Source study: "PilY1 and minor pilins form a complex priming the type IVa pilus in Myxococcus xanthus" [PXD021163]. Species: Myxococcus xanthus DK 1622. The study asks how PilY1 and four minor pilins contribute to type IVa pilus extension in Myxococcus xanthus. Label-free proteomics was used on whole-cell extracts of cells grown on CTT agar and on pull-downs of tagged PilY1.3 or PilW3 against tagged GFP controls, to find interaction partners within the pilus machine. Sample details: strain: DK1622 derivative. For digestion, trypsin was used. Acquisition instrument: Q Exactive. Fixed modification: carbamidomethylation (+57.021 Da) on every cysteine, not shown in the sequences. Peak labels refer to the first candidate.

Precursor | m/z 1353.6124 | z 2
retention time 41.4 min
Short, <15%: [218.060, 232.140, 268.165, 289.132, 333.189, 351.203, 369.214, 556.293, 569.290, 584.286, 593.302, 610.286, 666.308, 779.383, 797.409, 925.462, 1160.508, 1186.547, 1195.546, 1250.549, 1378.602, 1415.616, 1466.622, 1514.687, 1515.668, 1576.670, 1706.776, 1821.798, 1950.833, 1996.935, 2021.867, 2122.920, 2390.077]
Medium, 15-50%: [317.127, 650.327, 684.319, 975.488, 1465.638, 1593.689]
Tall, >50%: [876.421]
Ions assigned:
y2 +GR	232.140
y3 +T	333.189
y5 +PY	593.302
y6 +G	650.327
y8 +PE	876.421
y9 +V	975.488
y11 +CD	1250.549
y12 +Q	1378.602
y13 +S	1465.638
y14 +Q	1593.689
y15 +I	1706.776
y16 +D	1821.798
y17 +E	1950.833
y18 +A	2021.867
y19 +T	2122.920
y22 +PGL	2390.077
y22^2	1195.546
b2 +CG	218.060
b3 +V	317.127
b6 +PGL	584.286
y14-NH3	1576.670
y22-H2O^2	1186.547
a3	289.132
a6	556.293
internal PGL	268.165
internal PGLT	369.214
internal PGLTAE	569.290
Likeliest peptide: CGVPGLTAEDIQSQCDVPEGPYTGR
Probability correct: 0.99
Mods: only the fixed ones
Monoisotopic mass: 2705.2061 Da
Mass error: +1.5 ppm
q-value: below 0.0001
Protein match: 5'-nucleotidase family protein (MXAN_2661, Q1D8Z3)
Protein positions: 723-747
Precursor neutral mass: 2705.210 Da
Order not fixed by the main ion series: C1-G2, P4-L6, C15-D16, P18-E19, P21-Y22, G24-R25